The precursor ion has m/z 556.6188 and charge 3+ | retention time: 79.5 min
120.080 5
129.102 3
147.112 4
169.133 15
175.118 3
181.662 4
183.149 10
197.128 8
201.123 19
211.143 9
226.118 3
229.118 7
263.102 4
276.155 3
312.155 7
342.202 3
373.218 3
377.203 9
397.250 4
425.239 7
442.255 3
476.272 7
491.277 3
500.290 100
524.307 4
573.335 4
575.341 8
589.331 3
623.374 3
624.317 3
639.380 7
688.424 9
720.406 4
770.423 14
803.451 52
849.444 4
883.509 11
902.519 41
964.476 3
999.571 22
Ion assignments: 175.118 [y1], 276.155 [y5(2+)], 120.080 [imm(F)]
Best match: LYISDTAAPNAFATGR [60%]; alternatively anything else [40%]
Measured neutral mass: 1666.835 Da
Looks chimeric with: LPVDLVVTEK (2+), giving 147.112 [y1], 211.143 [b2], 377.203 [y3], 425.239 [b4], 476.272 [y4], 575.341 [y5], 688.424 [y6], 803.451 [y7], 902.519 [y8], 999.571 [y9]

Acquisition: Sample source (organism): Mycobacterium tuberculosis H37Rv. Digest: trypsin. Instrument = Orbitrap Eclipse.